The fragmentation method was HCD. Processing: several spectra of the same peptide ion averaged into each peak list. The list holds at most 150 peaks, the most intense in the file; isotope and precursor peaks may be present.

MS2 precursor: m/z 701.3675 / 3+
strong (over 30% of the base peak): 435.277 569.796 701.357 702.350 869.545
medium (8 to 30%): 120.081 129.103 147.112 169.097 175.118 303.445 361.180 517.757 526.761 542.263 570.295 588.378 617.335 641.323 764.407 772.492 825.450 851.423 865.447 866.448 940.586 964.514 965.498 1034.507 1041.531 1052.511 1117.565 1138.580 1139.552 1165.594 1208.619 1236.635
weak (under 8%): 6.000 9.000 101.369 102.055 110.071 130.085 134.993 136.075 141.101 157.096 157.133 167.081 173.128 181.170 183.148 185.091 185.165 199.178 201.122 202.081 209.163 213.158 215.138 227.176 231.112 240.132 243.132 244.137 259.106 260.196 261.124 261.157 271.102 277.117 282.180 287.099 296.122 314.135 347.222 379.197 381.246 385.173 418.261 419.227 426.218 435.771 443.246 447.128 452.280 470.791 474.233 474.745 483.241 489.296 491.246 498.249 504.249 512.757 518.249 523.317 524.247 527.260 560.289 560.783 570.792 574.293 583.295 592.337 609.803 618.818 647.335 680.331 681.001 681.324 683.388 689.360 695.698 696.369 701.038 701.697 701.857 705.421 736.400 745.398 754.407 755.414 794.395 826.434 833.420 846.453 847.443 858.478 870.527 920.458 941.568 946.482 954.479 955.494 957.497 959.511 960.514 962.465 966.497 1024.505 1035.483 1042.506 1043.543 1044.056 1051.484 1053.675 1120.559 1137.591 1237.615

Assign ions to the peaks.
y1 +K (147.112) | y3 +TM (379.197) | y4 +Y (542.263) | y5 +V (641.323) | y6 +L (754.407) | y7 +A (825.450) | y8 +E (954.479) | y9 +S (1041.531) | y10 +P (1138.580) | y10²⁺ (569.796) | y11 +V (1237.615) | b2 +FE (277.117) | b5 +EKF (681.324) | b6 +L (794.395) | b7 +A (865.447) | b8 +V (964.514) | y1-H2O (129.103) | y1-NH3 (130.085) | y2-NH3 (261.124) | y3-H2O (361.180) | y4-H2O (524.247) | y6-H2O (736.400) | y9-NH3 (1024.505) | y9-NH3²⁺ (512.757) | y10-H2O (1120.559) | y10-H2O²⁺ (560.783) | b2-H2O (259.106) | b7-H2O (847.443) | b8-H2O (946.482) | b8-NH3²⁺ (474.233) | b9-H2O (1043.543) | precursor-NH3³⁺ (695.698) | precursor³⁺ (701.357) | internal PSE-H2O (296.122) | internal PSE (314.135) | internal LAVP (381.246) | internal PSEA (385.173) | internal PSEAL (498.249) | immonium E (102.055) | immonium F (120.081) | immonium Y (136.075) | y10²⁺ iso1 (570.295) | y10²⁺ iso2 (570.792) | precursor³⁺ iso1 (701.697) | y6 iso1 (755.414) | b7 iso1 (866.448) | y8 iso1 (955.494)

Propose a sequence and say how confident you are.
FEEKFLAVPSEALVYTMK
Certainty: near certain

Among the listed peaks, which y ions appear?
y1, y3, y4, y5, y6, y7, y8, y9, y10 and y11.